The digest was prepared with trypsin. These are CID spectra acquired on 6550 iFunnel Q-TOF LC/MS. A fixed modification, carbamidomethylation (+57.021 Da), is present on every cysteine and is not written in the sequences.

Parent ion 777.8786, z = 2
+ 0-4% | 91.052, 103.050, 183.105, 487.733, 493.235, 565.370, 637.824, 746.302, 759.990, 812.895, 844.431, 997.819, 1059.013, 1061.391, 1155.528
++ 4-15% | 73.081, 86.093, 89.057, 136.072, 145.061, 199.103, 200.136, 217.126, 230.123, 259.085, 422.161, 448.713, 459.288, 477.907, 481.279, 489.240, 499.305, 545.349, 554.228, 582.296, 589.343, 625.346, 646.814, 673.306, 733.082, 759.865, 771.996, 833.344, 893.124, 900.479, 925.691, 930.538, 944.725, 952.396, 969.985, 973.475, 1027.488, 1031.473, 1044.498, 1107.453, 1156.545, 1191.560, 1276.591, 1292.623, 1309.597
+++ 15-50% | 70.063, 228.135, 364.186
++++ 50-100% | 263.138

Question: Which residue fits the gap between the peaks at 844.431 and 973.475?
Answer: Spacing 129.044 -> glutamate (E), residue mass 129.043.

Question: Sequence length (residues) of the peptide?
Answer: It contains 13 residues.

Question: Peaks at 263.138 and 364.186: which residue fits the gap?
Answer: A residue mass of 101.048, that of threonine (T), matches the observed gap of 101.048.

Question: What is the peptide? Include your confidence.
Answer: {"NILTCLEEAFTPF": 0.99}

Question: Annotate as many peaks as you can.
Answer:
- 70.063: imm(P)
- 200.136: a2
- 228.135: b2
- 263.138: y2
- 364.186: y3
- 493.235: y4-H2O
- 582.296: y5
- 844.431: b7
- 973.475: b8
- 1027.488: b9-NH3
- 1044.498: b9
- 1191.560: b10
- 1292.623: b11
- 1309.597: y11-H2O